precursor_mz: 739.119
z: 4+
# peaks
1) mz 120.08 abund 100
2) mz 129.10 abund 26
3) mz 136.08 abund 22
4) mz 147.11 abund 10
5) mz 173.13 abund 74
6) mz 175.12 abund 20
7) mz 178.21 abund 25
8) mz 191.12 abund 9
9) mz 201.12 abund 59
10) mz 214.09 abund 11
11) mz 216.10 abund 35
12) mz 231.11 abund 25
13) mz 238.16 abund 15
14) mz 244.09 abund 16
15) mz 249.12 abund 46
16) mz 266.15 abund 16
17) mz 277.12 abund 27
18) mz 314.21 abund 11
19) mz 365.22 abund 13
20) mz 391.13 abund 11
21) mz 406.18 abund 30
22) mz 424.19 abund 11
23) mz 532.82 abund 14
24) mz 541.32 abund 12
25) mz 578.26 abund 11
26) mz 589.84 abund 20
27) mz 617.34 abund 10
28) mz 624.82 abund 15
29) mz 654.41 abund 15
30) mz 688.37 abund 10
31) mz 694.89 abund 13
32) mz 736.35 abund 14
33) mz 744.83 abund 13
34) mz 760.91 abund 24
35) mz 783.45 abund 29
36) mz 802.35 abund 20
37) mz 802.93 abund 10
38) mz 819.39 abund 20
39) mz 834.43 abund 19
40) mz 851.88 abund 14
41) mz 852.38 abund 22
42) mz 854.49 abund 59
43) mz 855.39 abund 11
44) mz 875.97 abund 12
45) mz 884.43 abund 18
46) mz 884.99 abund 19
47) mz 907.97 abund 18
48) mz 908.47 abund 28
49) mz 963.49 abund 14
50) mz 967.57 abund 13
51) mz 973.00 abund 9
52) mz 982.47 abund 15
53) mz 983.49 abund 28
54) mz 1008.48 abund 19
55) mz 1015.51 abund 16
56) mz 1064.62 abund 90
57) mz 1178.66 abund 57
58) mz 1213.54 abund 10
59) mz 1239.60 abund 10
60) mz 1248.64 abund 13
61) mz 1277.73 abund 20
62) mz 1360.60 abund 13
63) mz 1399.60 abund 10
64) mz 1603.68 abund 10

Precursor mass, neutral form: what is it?
2952.447 Da, where the mass equals 4 times (m/z − 1.00728).

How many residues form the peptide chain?
Its length is 25 residues.

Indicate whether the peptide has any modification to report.
Yes, specifically oxidation on M12.

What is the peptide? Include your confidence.
* EFFATSQLSQFM(ox)DQVNPLAELTHKR	0.99

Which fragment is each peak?
175.12 → y1
541.32 → y4
654.41 → y5
783.45 → y6
854.49 → y7
967.57 → y8
1064.62 → y9
532.82 → y9++
1178.66 → y10
589.84 → y10++
1277.73 → y11
760.91 → y13++
834.43 → y14++
907.97 → y15++
1015.51 → y17++
277.12 → b2
424.19 → b3
694.89 → y12-NH3++
875.97 → y15-CH4SO++
963.49 → y16-NH3++
406.18 → b3-H2O
578.26 → b5-H2O
249.12 → a2
173.13 → int. LS-CO
201.12 → int. LS
216.10 → int. SQ
244.09 → int. DQ
391.13 → int. M(ox)DQ
120.08 → immonium F
908.47 → y15++ iso1

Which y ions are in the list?
y1, y4, y5, y6, y7, y8, y9, y10, y11, y13, y14, y15 and y17.

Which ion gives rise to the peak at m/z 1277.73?
The m/z 1277.73 peak is y11, meaning the last 11 residues (VNPLAELTHKR), charge 1+.

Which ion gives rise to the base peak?
For m/z 120.08, the assignment is immonium F: the immonium ion of phenylalanine.